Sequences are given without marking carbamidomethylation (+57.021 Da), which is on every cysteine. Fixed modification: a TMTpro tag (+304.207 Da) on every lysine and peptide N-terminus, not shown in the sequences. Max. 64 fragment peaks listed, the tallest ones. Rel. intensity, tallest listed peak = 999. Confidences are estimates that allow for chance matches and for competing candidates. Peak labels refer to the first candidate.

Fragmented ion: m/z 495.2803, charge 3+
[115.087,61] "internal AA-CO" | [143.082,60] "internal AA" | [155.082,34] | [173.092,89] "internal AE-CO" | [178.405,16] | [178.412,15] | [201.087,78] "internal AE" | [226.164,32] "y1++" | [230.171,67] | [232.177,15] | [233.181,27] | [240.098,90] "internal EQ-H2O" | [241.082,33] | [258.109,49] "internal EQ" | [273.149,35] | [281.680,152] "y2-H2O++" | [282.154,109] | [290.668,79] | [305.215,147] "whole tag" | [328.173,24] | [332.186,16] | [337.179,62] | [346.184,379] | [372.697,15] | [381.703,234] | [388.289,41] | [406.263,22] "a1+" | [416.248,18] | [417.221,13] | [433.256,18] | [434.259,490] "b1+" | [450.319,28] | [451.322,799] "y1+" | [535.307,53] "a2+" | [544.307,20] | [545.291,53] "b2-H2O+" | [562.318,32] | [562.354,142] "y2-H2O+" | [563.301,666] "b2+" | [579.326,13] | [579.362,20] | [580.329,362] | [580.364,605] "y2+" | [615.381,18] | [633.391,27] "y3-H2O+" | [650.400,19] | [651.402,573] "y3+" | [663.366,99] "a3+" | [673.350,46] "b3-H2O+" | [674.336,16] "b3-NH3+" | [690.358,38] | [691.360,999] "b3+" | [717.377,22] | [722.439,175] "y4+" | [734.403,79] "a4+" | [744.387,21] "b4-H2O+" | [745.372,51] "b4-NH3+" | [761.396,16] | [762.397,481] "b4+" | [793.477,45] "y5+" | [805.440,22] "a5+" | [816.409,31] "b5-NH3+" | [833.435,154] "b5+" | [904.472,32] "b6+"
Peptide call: EEQAAAEK
Estimated probability: 0.99
Could also be: none
Mods: only the fixed ones | Formula: C51[13C]14H108N12[15N]4O22 | Calculated mass: 1482.8175 Da | Bonds covered: 7 of 7 | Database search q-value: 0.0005 | Order taken from the database: none

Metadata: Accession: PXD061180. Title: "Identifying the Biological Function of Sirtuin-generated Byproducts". Biological source: Homo sapiens. Enzymatic digestion was performed using trypsin. MS/MS on Orbitrap Fusion Lumos, fragmentation by HCD.